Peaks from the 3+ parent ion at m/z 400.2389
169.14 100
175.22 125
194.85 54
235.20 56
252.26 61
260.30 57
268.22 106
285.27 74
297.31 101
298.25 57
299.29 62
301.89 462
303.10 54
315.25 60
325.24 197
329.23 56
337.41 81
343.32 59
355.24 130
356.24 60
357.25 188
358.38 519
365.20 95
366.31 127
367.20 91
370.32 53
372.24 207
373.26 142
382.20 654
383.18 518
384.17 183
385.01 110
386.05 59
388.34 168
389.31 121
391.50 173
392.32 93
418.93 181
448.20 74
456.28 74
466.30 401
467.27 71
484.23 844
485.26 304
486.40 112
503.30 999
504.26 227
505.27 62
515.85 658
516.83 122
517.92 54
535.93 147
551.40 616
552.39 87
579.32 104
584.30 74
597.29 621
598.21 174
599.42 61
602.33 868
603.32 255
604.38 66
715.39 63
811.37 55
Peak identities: {"503.30": "y4", "602.33": "y5", "484.23": "b5", "515.85": "y9^2+", "597.29": "b6", "551.40": "y10^2+", "358.38": "y6^2+", "301.89": "y5^2+", "466.30": "y8^2+", "485.26": "b5 isotope", "603.32": "y5 isotope", "504.26": "y4 isotope", "598.21": "b6 isotope", "388.34": "y3", "355.24": "b4", "268.22": "b3", "579.32": "b6-H2O", "169.14": "b2", "715.39": "y6", "299.29": "b6^2+", "252.26": "y4^2+", "260.30": "y2", "811.37": "b8", "370.32": "y3-H2O"}
Putative peptide: PAVSEIVDKLK
Reliability: firm
Also possible: none in contention
PTMs: none
Formula: C54H95N13O17
Cleavages seen: 9 of 10
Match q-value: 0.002
Observed mass: 1197.695 Da
Residues the ladder does not order: L10-K11

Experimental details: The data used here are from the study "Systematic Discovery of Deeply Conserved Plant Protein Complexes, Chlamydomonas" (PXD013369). Origin (species): Chlamydomonas reinhardtii. Sample details: run type: fraction series; material: whole cells; fraction: 50. For digestion, trypsin was used. Fragmentation by CID. Fragment tolerance: 0.5 m/z.